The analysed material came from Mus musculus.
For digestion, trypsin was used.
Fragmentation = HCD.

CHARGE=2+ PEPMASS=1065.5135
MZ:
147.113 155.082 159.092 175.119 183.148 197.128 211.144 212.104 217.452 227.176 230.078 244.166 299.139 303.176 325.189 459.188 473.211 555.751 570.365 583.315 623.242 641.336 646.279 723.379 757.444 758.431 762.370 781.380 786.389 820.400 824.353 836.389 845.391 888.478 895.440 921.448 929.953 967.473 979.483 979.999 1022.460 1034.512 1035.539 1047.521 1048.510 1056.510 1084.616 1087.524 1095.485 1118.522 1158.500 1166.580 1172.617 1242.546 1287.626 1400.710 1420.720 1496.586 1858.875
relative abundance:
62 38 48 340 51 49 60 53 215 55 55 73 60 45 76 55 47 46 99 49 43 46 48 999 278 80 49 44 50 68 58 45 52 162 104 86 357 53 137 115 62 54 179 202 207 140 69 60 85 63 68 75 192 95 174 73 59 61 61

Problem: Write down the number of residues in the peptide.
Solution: The peptide is 18 residues long.

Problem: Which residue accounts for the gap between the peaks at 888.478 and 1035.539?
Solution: They sit 147.061 apart, and that matches phenylalanine (F) (residue mass 147.068).

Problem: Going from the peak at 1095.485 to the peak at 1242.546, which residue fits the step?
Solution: Gap 147.061: phenylalanine (F), residue mass 147.068.

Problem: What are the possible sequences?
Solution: GDVPMTEIDHFMPLLMQR, 0.99

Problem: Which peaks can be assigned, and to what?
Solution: y1 (175.119), y2 (303.176), int(PMTE) (459.188), y6 (757.444), y7 (888.478), y15-NH3(2+) (921.448), y15(2+) (929.953), y16(2+) (979.483), y8 (1035.539), precursor-H2O(2+) (1056.510), b10 (1095.485), y9 (1172.617), b11 (1242.546), y10 (1287.626), y11 (1400.710), y15 (1858.875)

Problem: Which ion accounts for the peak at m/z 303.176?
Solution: That peak, m/z 303.176, is y2: the last 2 residues (QR), charge 1+.

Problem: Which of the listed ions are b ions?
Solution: b10 and b11.

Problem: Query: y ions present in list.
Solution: y1, y2, y6, y7, y8, y9, y10, y11, y15 and y16.

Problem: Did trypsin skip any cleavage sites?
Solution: The peptide contains none.